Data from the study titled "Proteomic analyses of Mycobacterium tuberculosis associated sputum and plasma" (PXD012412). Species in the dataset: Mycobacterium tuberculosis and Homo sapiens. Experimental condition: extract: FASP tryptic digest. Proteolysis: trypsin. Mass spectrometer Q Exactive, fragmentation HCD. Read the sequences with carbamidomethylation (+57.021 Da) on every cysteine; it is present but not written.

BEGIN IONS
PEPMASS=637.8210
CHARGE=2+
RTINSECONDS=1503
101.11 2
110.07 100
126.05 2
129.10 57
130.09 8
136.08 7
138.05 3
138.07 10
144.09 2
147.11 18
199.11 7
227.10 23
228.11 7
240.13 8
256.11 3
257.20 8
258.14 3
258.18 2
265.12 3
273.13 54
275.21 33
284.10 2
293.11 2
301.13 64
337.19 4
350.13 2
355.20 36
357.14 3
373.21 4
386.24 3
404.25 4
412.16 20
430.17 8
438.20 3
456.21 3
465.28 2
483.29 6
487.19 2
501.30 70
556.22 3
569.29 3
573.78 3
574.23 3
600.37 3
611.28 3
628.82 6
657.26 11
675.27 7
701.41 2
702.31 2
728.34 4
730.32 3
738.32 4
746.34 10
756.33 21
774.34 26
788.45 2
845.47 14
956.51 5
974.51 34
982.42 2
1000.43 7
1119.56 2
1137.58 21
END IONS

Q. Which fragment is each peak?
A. 101.11 = K immonium | 110.07 = H immonium | 129.10 = y1-18 | 130.09 = y1-17 | 136.08 = Y immonium | 147.11 = y1 | 199.11 = internal PE-28 | 227.10 = internal PE | 240.13 = internal EK-18 | 257.20 = y2-18 | 258.14 = internal EK | 258.18 = y2-17 | 265.12 = internal YE-28 | 273.13 = a2 | 275.21 = y2 | 293.11 = internal YE | 301.13 = b2 | 337.19 = internal PEK-18 | 350.13 = internal YEG | 355.20 = internal PEK | 386.24 = y3-18 | 404.25 = y3 | 412.16 = b3-18 | 430.17 = b3 | 483.29 = y4-18 | 487.19 = b4 | 501.30 = y4 | 556.22 = b5-18 | 569.29 = y10^2+ | 574.23 = b5 | 600.37 = y5 | 628.82 = precursor-18^2+ | 657.26 = b6-18 | 675.27 = b6 | 701.41 = y6 | 746.34 = a7 | 756.33 = b7-18 | 774.34 = b7 | 788.45 = y7 | 845.47 = y8 | 956.51 = y9-18 | 974.51 = y9 | 982.42 = b9-18 | 1000.43 = b9 | 1119.56 = y10-18 | 1137.58 = y10

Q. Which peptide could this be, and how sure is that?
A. HYEGSTVPEKK
Assignment confidence: secure, 99%

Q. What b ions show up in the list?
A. b2, b3, b4, b5, b6, b7 and b9.

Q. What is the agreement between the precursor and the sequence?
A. The calculated value is m/z 637.8224, and the resulting error is -2.2 ppm.

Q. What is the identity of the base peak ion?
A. m/z 110.07: H immonium, the immonium ion of histidine.

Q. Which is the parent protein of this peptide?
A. Haptoglobin (HP, P00738, Homo sapiens), residues 312 to 322.